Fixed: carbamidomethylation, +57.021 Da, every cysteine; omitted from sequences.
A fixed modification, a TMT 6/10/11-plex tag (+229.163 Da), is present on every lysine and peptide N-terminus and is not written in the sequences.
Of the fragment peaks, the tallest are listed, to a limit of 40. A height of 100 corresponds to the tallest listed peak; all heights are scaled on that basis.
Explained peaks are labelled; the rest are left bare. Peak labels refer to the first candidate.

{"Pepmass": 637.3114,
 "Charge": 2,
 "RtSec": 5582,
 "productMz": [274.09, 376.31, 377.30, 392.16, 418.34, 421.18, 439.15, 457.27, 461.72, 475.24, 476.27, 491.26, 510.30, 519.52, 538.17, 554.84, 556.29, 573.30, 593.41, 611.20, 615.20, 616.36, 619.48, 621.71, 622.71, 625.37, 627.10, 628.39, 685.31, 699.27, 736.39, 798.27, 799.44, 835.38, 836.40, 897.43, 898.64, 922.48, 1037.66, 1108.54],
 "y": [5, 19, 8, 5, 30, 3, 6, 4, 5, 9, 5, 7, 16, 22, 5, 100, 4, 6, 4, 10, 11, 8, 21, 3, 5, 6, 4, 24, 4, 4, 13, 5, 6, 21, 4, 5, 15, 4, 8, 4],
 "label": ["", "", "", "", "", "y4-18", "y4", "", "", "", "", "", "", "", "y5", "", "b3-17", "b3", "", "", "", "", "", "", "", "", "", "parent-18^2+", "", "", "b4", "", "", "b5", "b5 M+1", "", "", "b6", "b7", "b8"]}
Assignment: DDLYVSDAF - almost certain
Calculated monoisotopic mass: 1272.6077 Da
Bonds covered: 6 of 8
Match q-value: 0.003
Protein: Antithrombin-III (SERPINC1, P01008)
Protein positions: 392-400
Organism: Homo sapiens
Neutral mass: 1272.608 Da
Cleavage: one end was not made by the enzyme

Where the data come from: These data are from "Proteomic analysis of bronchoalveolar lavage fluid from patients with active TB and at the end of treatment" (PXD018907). Biological source: Homo sapiens. Experimental condition: material: bronchoalveolar lavage fluid supernatant; mixed groups: active TB pretreatment and end of treatment in one TMT set; extract: albumin and IgG depleted, C18 StageTip fractionated peptides; fraction: fraction 2. Cleavage enzyme: trypsin. Instrument = Orbitrap Fusion Lumos; fragmentation = CID. Low-resolution MS/MS; allow 0.5 m/z on fragment masses.